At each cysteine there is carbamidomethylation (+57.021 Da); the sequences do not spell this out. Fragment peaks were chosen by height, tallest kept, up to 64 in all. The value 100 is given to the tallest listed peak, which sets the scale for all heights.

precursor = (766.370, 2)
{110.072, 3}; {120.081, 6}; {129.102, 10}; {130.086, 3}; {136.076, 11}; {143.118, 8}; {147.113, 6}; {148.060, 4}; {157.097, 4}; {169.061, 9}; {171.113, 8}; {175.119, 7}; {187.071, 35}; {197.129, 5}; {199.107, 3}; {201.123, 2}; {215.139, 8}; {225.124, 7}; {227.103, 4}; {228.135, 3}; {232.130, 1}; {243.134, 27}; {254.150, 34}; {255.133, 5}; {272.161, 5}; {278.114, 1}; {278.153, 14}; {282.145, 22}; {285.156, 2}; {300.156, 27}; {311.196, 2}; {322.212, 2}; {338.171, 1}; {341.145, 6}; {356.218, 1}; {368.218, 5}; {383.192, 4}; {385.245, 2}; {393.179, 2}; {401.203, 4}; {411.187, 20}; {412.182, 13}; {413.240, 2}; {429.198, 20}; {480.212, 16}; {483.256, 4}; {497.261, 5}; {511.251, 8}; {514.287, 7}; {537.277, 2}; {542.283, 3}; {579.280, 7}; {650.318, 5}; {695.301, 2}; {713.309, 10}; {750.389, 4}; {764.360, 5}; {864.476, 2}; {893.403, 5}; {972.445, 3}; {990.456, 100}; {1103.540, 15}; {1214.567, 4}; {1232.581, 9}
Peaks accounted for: y(1) +K = 147.113; y(2) +M = 278.153; y(3) +D = 393.179; y(4) +S = 480.212; y(5) +V = 579.280; y(6) +A = 650.318; y(7) +N = 764.360; y(8) +E = 893.403; y(9) +P = 990.456; y(10) +L = 1103.540; y(11) +E = 1232.581; b(2) +EG = 187.071; b(3) +I = 300.156; b(4) +E = 429.198; b(5) +L = 542.283; y(1)-H2O = 129.102; y(1)-NH3 = 130.086; y(9)-H2O = 972.445; y(11)-H2O = 1214.567; b(2)-H2O = 169.061; b(3)-H2O = 282.145; b(4)-H2O = 411.187; a(3) = 272.161; a(4) = 401.203; a(5) = 514.287; internal GI-CO = 143.118; internal GI = 171.113; internal PE-CO = 199.107; internal IE-CO = 215.139; internal IE-H2O = 225.124; internal PE = 227.103; internal IE = 243.134; internal NAV = 285.156; internal PEN = 341.145; internal IEL = 356.218; internal PENA = 412.182; internal GIEL = 413.240; internal PENAV = 511.251
Top hit: EGIELPENAVSDMK - 0.99
Modifications: none
Molecular formula: C64H106N16O25S
Calculated monoisotopic mass: 1530.7236 Da
Intensity explained: 78%
Bonds covered: 12 of 13
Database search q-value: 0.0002

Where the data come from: Proteins were proteolysed with trypsin. The mass spectrometer used for acquisition was Q Exactive.